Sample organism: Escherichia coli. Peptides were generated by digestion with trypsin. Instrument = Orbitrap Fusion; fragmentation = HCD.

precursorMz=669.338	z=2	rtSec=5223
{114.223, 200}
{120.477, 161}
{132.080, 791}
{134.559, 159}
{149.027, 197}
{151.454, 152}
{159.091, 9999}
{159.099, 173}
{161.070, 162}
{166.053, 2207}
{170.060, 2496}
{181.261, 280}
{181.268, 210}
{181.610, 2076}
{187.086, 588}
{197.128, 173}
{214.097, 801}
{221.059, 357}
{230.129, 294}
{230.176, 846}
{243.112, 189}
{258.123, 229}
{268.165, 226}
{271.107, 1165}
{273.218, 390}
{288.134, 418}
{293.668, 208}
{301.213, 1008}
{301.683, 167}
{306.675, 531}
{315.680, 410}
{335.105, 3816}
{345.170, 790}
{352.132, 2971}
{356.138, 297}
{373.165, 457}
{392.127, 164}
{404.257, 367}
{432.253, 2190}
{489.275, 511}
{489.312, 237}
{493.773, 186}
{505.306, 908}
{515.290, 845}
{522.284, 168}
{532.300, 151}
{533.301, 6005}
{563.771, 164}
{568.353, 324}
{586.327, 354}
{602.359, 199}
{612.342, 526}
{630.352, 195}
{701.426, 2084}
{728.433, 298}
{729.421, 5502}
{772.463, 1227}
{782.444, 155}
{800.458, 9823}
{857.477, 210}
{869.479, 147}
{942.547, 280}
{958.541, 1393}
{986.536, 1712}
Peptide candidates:
- (tmt)-AMTPVAWWM(ox), probability 99%
Mods: a TMT 6/10/11-plex tag on the N-terminus and oxidation on M9; Molecular formula: C60[13C]4H93N12[15N]O14S2; Calculated monoisotopic mass: 1336.6511 Da; Explained intensity: 73%; Source protein: Acid stress chaperone HdeB (hdeB, P0AET2); Protein positions: 49-57; Cleavage: one end was not made by the enzyme; Order not shown by the fragments: none
What each peak is: {"immonium W": 159.09, "b6": 800.46, "b3": 533.30, "b5": 729.42, "y2": 352.13, "y1": 166.05, "b2": 432.25, "a5": 701.43, "b7": 986.54, "a7": 958.54, "a6": 772.46, "b1": 301.21, "a3": 505.31, "b3-H2O": 515.29, "internal WW-CO": 345.17, "b4-H2O": 612.34, "internal WW": 373.17, "y2-CH4SO": 288.13, "a1": 273.22, "a2": 404.26, "internal AW-CO": 230.13, "internal AW": 258.12, "internal PVA": 268.17, "a4": 602.36, "b4": 630.35, "internal PV": 197.13, "b6-H2O": 782.44}